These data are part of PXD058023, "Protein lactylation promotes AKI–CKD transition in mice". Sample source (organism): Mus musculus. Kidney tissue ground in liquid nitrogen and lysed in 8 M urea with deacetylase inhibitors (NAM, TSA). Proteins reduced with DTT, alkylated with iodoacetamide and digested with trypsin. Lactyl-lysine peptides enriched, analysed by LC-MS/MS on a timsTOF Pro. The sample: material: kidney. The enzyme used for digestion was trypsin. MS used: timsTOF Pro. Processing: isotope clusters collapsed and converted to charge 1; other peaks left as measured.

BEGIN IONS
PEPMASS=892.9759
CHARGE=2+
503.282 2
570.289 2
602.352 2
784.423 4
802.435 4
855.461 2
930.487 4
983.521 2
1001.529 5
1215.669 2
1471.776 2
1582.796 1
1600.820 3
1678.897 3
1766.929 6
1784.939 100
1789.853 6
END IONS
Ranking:
* IAEQQK(+86.04)AQAEVEGLGK, probability 0.90
PTMs: hydroxyisobutyrylation on K6; Chemical formula: C76H129N21O28; Calculated mass: 1783.9316 Da; Mass error: +3.2 ppm; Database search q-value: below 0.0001; From protein: Plectin (Plec, Q9QXS1); Residues: 1168-1183; Taxon: Mus musculus; Neutral mass: 1783.937 Da
Fragment matches: 503.28 y_5 | 570.29 b_5 | 602.35 y_6 | 784.42 b_6 | 802.44 y_8 | 855.46 b_7 | 930.49 y_9 | 983.52 b_8 | 1001.53 y_10 | 1215.67 y_11 | 1471.78 y_13 | 1582.80 y_14-H2O | 1600.82 y_14 | 1784.94 prec